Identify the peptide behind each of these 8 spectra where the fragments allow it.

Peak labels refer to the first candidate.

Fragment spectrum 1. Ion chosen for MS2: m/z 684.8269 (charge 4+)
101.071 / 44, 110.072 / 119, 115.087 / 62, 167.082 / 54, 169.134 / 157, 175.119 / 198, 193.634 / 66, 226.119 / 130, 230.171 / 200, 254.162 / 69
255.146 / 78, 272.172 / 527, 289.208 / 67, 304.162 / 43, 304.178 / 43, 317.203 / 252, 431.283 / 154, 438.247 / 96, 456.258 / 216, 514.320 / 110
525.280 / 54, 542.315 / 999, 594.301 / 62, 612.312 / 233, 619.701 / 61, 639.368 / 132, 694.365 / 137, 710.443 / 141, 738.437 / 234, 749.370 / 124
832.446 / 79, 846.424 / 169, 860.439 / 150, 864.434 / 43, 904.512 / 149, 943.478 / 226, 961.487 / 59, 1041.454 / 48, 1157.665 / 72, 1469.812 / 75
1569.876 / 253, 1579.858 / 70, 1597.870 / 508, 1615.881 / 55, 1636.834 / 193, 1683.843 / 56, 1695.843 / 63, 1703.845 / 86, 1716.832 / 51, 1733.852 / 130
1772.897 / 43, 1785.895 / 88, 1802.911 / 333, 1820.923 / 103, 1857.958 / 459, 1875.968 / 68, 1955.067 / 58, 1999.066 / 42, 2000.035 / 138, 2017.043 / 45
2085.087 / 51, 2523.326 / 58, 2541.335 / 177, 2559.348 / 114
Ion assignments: Q immonium at 101.071; H immonium at 110.072; y_1 at 175.119; internal-PQ at 226.119; tag ion at 230.171; y_2-18 at 254.162; y_2-17 at 255.146; y_2 at 272.172; a_1 at 289.208; b_1 at 317.203; y_4-18 at 438.247; y_4 at 456.258; a_3 at 514.320; b_3 at 542.315; y_6-98 at 612.312; b_4 at 639.368; internal-PRPQSQ at 694.365; a_5 at 710.443; b_5 at 738.437; y_7-98 at 749.370; y_8-98 at 846.424; b_7-98 at 904.512; y_9-98 at 943.478; y_9 at 1041.454; b_9-98 at 1157.665; b_12-98 at 1469.812; b_13-98 at 1597.870; y_15-98 at 1636.834; b_13 at 1695.843
Top hit: (tmt)-SPQPVPS(ph)PRPQSQPPHSS(ph)PSPR
Probability: 85%
Next best: (tmt)-SPQPVPS(ph)PRPQSQPPHSSPS(ph)PR [10%]
These differ only in where the modification sits.
Formula: C109[13C]4H181N34[15N]O40P2; Share of listed intensity explained: 61%; Bonds covered: 8 of 21

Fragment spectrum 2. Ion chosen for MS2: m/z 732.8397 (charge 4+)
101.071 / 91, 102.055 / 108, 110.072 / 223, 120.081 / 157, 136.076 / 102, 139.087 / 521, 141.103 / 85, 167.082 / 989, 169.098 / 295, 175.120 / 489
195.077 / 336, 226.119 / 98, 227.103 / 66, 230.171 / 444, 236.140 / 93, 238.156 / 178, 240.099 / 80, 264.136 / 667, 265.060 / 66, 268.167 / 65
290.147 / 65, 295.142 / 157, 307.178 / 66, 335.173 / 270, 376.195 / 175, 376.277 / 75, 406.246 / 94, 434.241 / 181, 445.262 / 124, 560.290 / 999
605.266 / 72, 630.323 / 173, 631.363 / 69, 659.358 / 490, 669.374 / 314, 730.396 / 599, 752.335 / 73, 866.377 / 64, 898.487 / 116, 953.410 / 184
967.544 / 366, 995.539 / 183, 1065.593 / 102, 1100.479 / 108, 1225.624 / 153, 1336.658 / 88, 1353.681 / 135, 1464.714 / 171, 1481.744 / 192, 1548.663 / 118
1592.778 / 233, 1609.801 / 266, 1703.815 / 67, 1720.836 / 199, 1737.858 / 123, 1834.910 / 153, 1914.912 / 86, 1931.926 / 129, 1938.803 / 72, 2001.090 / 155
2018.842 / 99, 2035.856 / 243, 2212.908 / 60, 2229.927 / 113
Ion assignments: Q immonium at 101.071; Y immonium at 136.076; y_1 at 175.120; tag ion at 230.171; y_2 at 290.147; b_2 at 445.262; b_3 at 560.290; a_4 at 631.363; b_4 at 659.358; b_5 at 730.396; b_7-98 at 898.487; b_8-98 at 995.539; y_7-98 at 1065.593; y_8-98 at 1225.624; y_9-98 at 1353.681; y_10-98 at 1481.744; y_11-98 at 1609.801; y_12-98 at 1737.858; y_13-98 at 1834.910
Top hit: (tmt)-SQDVAVS(ph)PQQQQC(cam)SK(tmt)S(ph)YVDR
Probability: 55%
Next best: (tmt)-SQDVAVS(ph)PQQQQC(cam)S(ph)K(tmt)SYVDR [45%]
These differ only in where the modification sits.

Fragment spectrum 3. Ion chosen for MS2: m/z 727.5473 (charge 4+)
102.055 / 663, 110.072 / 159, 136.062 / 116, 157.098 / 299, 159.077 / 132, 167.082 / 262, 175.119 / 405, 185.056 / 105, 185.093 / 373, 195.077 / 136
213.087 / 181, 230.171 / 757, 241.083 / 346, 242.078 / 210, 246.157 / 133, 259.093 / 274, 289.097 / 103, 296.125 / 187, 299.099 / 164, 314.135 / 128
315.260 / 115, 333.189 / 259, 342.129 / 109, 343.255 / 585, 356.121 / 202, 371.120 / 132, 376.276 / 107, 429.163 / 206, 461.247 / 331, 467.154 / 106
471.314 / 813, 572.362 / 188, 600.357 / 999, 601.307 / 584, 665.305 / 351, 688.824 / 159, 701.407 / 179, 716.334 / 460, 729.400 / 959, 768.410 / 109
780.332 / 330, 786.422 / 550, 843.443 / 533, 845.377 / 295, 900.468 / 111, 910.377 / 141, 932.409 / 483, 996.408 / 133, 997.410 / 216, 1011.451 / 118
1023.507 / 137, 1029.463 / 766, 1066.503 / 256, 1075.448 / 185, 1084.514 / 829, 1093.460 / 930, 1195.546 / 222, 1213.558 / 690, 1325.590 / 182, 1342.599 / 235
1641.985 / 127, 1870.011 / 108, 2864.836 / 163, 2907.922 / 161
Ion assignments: E immonium at 102.055; internal-SP-28 at 157.098; internal-TG at 159.077; internal-SP-18 at 167.082; y_1 at 175.119; internal-SP at 185.093; tag ion at 230.171; internal-EE-18 at 241.083; y_2 at 246.157; internal-EE at 259.093; internal-PSE-18 at 296.125; internal-PSE at 314.135; a_1 at 315.260; y_3 at 333.189; b_1 at 343.255; internal-PSED at 429.163; y_4 at 461.247; b_2 at 471.314; a_3 at 572.362; b_3 at 600.357; y_6-64 at 601.307; y_6 at 665.305; a_4 at 701.407; y_7-64 at 716.334; b_4 at 729.400; b_5-18 at 768.410; y_7 at 780.332; b_5 at 786.422; b_6 at 843.443; y_8-64 at 845.377; b_7 at 900.468; y_9-64 at 932.409; y_9 at 996.408; y_10-64 at 1029.463; y_10-18 at 1075.448; b_9-98 at 1084.514; y_10 at 1093.460; b_10-98 at 1213.558; b_11-98 at 1342.599
Top hit: (tmt)-LQEEGGGS(ph)DEEETGSPSEDGM(ox)QSAR
Probability: 95%
Formula: C107[13C]4H177N31[15N]O55PS; Share of listed intensity explained: 81%; Bonds covered: 15 of 24

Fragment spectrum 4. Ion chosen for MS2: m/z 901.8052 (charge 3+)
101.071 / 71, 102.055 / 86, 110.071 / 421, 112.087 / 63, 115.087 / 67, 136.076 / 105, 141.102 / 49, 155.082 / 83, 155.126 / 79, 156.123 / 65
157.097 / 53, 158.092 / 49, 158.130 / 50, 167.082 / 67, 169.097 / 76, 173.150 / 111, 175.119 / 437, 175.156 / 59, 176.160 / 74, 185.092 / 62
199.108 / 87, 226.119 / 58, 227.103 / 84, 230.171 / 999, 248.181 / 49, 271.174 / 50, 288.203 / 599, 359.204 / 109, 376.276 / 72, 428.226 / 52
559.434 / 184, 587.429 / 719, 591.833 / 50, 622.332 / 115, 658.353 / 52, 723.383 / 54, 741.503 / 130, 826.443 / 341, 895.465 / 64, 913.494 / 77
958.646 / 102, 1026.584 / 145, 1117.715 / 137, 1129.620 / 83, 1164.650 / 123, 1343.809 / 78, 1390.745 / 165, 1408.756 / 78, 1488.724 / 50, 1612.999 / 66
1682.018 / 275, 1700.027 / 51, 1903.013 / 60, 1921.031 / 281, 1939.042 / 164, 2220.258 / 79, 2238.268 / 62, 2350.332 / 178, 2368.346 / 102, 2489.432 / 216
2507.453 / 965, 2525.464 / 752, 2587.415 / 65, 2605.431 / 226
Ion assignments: E immonium at 102.055; R-17 immonium at 112.087; y_1-17 at 158.092; y_1 at 175.119; internal-PAG at 226.119; tag ion at 230.171; y_2-17 at 271.174; y_2 at 288.203; a_1 at 559.434; b_1 at 587.429; y_6 at 658.353; b_3 at 741.503; y_8 at 826.443; y_9-98 at 895.465; b_7-98 at 1117.715; y_11-98 at 1164.650; b_9-98 at 1343.809; y_13-98 at 1390.745; y_13 at 1488.724; b_11-98 at 1612.999
Top hit: (tmt)-K(tmt)PGPPLS(ph)PEIRS(ph)PAGSPELR
Probability: 90%
Formula: C108[13C]8H195N29[15N]2O38P2; Share of listed intensity explained: 42%; Bonds covered: 7 of 19

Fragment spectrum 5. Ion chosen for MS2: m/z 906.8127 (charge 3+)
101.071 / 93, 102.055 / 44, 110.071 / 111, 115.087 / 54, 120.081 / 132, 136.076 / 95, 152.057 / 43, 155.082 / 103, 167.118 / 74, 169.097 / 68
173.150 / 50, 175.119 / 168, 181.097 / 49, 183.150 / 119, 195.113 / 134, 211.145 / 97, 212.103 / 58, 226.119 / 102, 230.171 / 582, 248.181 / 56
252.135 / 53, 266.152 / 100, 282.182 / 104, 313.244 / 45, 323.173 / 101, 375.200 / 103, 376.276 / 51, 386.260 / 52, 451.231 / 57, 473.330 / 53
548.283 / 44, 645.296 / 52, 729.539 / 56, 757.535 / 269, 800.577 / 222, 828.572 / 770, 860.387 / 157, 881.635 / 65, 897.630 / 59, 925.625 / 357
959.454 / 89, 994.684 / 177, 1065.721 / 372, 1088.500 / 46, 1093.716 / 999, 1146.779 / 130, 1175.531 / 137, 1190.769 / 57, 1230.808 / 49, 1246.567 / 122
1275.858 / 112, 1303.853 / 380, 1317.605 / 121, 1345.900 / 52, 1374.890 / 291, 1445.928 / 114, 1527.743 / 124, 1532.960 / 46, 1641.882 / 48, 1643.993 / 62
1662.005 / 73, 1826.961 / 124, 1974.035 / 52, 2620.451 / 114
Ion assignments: E immonium at 102.055; internal-PP-28 at 167.118; internal-AP at 169.097; y_1 at 175.119; internal-PL-28 at 183.150; internal-PP at 195.113; internal-PL at 211.145; tag ion at 230.171; internal-APP at 266.152; internal-APL at 282.182; y_3 at 375.200; y_6-98 at 645.296; a_3 at 729.539; b_3 at 757.535; a_4 at 800.577; b_4 at 828.572; y_8-98 at 860.387; a_5 at 897.630; b_5 at 925.625; y_9-98 at 959.454; a_7 at 1065.721; y_10-98 at 1088.500; b_7 at 1093.716; y_11-98 at 1175.531; b_8 at 1190.769; y_12-98 at 1246.567; a_9 at 1275.858; b_9 at 1303.853; y_13-98 at 1317.605; b_10 at 1374.890; b_11 at 1445.928; y_15-98 at 1527.743; b_12 at 1532.960; b_13-18 at 1643.993; b_13 at 1662.005
Top hit: (tmt)-GLK(tmt)APPAPLAASEVTNSNS(ph)AER
Probability: 50%
Next best: (tmt)-GLK(tmt)APPAPLAASEVTNS(ph)NSAER [45%]
These differ only in where the modification sits.

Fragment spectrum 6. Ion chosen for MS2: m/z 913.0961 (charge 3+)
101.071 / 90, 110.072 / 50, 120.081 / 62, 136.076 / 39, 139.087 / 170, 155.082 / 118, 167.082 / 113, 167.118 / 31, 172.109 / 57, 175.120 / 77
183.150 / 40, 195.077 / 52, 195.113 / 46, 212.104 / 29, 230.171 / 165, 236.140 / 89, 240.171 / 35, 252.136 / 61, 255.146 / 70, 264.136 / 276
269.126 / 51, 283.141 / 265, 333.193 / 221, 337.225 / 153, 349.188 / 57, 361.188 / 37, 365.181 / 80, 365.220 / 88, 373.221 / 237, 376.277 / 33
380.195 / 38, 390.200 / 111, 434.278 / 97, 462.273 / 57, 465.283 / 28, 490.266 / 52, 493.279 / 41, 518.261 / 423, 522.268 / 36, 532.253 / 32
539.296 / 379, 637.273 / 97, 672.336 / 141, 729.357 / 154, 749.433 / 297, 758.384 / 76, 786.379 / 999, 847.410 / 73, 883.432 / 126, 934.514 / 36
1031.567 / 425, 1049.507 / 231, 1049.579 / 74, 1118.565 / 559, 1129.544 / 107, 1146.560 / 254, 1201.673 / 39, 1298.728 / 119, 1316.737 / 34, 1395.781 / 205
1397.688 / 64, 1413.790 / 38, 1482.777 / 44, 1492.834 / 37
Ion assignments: Q immonium at 101.071; internal-PG at 155.082; internal-PP-28 at 167.118; y_1 at 175.120; internal-PP at 195.113; internal-PGG at 212.104; tag ion at 230.171; internal-GPP at 252.136; internal-PGGG at 269.126; internal-QPG at 283.141; internal-PPPG at 349.188; internal-PPGI at 365.220; y_3 at 373.221; internal-PGQP at 380.195; b_1 at 390.200; internal-PPPGI at 462.273; a_2 at 490.266; internal-PGQPL at 493.279; b_2 at 518.261; y_5-98 at 539.296; y_5 at 637.273; b_4 at 672.336; b_5 at 729.357; y_7-98 at 749.433; a_6 at 758.384; b_6 at 786.379; y_7 at 847.410; b_7 at 883.432; y_9-98 at 934.514; y_10-98 at 1031.567; b_9-98 at 1049.507; y_10 at 1129.544; b_10-98 at 1146.560; y_12-98 at 1201.673; y_13-98 at 1298.728; y_14-98 at 1395.781; b_13-98 at 1397.688; y_15-98 at 1492.834
Top hit: (tmt)-C(cam)QPGGGPPS(ph)PPPGIPGQPLPS(ph)PTR
Probability: 99%
Formula: C111[13C]4H184N31[15N]O39P2S; Share of listed intensity explained: 70%; Bonds covered: 11 of 23

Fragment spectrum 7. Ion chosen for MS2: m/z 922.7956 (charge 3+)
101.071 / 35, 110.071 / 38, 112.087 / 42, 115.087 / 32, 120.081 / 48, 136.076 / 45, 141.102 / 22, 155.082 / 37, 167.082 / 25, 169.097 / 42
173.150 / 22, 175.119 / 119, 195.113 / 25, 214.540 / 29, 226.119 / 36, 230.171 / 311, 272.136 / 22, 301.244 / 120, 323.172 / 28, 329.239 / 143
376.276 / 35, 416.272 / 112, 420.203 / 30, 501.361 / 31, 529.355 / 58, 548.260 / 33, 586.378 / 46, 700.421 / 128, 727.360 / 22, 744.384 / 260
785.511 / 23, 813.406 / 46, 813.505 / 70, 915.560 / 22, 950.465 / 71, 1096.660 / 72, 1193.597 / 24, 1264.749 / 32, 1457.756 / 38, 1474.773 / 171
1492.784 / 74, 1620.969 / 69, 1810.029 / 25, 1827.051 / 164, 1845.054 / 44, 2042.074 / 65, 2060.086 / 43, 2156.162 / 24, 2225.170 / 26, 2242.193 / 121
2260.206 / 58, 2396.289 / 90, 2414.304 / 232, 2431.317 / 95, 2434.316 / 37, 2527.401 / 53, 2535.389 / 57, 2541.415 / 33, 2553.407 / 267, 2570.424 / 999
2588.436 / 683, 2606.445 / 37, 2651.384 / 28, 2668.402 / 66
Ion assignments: Q immonium at 101.071; H immonium at 110.071; R-17 immonium at 112.087; y_1 at 175.119; tag ion at 230.171; y_2-17 at 272.136; a_1 at 301.244; b_1 at 329.239; b_2 at 416.272; y_3 at 420.203; a_3 at 501.361; b_3 at 529.355; y_4 at 548.260; b_4 at 586.378; b_5 at 700.421; y_6-17 at 727.360; y_6 at 744.384; a_6 at 785.511; y_7-98 at 813.406; b_6 at 813.505; y_8-98 at 950.465; b_9-98 at 1096.660; y_10-98 at 1193.597; b_11-98 at 1264.749; y_13-98 at 1474.773; b_14-98 at 1620.969
Top hit: (tmt)-VSIGNITLS(ph)PAISRHS(ph)PVQMNR
Probability: 80%
Next best: (tmt)-VSIGNIT(ph)LSPAISRHS(ph)PVQMNR [15%]
These differ only in where the modification sits.

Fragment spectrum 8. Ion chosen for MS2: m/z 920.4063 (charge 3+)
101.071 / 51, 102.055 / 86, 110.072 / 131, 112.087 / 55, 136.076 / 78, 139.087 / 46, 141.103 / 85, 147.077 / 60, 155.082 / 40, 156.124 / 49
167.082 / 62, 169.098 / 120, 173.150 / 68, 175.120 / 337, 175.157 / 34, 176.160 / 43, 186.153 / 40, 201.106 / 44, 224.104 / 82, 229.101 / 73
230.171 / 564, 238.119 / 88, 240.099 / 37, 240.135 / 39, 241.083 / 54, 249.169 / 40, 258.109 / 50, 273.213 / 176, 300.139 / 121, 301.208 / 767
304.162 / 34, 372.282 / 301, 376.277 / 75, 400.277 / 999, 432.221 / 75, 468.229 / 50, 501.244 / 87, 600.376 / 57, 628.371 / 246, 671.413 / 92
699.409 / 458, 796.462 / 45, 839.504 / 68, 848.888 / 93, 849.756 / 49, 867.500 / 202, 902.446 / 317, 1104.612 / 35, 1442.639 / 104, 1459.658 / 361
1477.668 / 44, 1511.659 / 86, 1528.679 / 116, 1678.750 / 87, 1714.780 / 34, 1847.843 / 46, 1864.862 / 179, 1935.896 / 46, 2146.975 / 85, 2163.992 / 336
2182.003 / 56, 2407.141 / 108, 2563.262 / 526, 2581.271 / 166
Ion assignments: Q immonium at 101.071; E immonium at 102.055; R-17 immonium at 112.087; internal-AP-28 at 141.103; internal-PG at 155.082; internal-AP at 169.098; y_1 at 175.120; internal-PM-28 at 201.106; internal-PM at 229.101; tag ion at 230.171; internal-QE-18 at 240.099; internal-APA at 240.135; internal-QE at 258.109; a_1 at 273.213; internal-PMA at 300.139; b_1 at 301.208; y_2 at 304.162; a_2 at 372.282; b_2 at 400.277; y_3 at 432.221; internal-PMAPA at 468.229; y_4-98 at 501.244; a_4 at 600.376; b_4 at 628.371; a_5 at 671.413; b_5 at 699.409; b_6 at 796.462; a_7 at 839.504; b_7 at 867.500; y_8-98 at 902.446; b_10-98 at 1104.612; y_14-98 at 1459.658
Top hit: (tmt)-AVPMAPAPAS(ph)PGSSNDSSARS(ph)QER
Probability: 75%
Next best: (tmt)-AVPMAPAPAS(ph)PGSSNDSS(ph)ARSQER [10%]; (tmt)-AVPMAPAPAS(ph)PGSSNDS(ph)SARSQER [10%]
These differ only in where the modification sits.

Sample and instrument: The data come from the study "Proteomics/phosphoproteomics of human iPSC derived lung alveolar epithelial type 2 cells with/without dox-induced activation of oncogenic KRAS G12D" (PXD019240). The sample material stems from Homo sapiens. Proteolysis was carried out with trypsin. Recorded on Q Exactive HF-X. Where isotope peaks gave a fragment's charge, it was converted to its singly charged m/z.